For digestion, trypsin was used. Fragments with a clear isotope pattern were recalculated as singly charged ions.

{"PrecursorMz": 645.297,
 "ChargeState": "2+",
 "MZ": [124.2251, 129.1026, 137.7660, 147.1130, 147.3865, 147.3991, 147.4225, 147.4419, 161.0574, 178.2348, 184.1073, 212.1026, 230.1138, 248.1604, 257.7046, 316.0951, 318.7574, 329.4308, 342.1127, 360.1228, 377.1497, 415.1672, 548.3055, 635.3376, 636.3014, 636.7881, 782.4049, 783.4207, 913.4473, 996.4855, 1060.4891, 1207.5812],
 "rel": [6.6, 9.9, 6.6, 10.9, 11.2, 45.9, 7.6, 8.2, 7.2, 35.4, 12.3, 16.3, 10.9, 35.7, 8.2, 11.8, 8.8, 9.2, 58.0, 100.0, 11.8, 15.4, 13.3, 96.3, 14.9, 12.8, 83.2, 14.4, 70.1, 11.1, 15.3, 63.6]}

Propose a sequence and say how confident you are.
  QTM(+15.99)MFSATQTK [near certain, 99%]

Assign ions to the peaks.
129.1026 y1-H2O
147.1130 y1
212.1026 b2-H2O
230.1138 b2
248.1604 y2
360.1228 b3-NH3
377.1497 b3
548.3055 y5
635.3376 y6
636.7881 prec-NH3²⁺
782.4049 y7
913.4473 y8
996.4855 y9-CH4SO
1060.4891 y9